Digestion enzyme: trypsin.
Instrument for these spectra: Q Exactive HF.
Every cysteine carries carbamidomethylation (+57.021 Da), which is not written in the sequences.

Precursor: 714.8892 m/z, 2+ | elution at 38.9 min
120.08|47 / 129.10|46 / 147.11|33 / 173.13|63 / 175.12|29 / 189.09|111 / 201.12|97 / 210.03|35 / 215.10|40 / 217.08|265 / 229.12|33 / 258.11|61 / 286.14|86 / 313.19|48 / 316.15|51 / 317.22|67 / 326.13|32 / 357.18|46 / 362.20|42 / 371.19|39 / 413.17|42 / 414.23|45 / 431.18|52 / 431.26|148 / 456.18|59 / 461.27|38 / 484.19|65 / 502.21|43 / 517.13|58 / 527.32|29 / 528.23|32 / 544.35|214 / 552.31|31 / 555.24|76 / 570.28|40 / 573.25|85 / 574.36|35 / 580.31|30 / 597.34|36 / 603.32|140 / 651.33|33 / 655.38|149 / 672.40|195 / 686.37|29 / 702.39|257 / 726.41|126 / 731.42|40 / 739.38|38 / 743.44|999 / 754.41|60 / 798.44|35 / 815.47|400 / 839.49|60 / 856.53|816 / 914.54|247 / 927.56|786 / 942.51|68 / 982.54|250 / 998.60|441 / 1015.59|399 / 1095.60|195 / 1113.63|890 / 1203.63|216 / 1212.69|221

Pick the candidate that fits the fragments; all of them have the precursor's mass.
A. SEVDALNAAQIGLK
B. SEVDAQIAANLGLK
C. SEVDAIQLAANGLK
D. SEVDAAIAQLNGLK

The answer is D. b and y ions that find a matching peak: 10 for A, 11 for B, 11 for C and 16 for D.

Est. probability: 0.99
Assignments: y1 at 147.11, y3 at 317.22, y4 at 431.26, y5 at 544.35, y6 at 672.40, y7 at 743.44, y8 at 856.53, y9 at 927.56, y10 at 998.60, y11 at 1113.63, y12 at 1212.69, b2 at 217.08, b3 at 316.15, b4 at 431.18, b5 at 502.21, b6 at 573.25, y1-H2O at 129.10, y4-NH3 at 414.23, y5-NH3 at 527.32, y6-NH3 at 655.38, y7-NH3 at 726.41, y8-NH3 at 839.49, b4-H2O at 413.17, b6-H2O at 555.24, a2 at 189.09, int EV-CO at 201.12, int VD at 215.10, int EV at 229.12, int DAA at 258.11, int VDA at 286.14, int IAQ at 313.19, int VDAA at 357.18, int DAAI at 371.19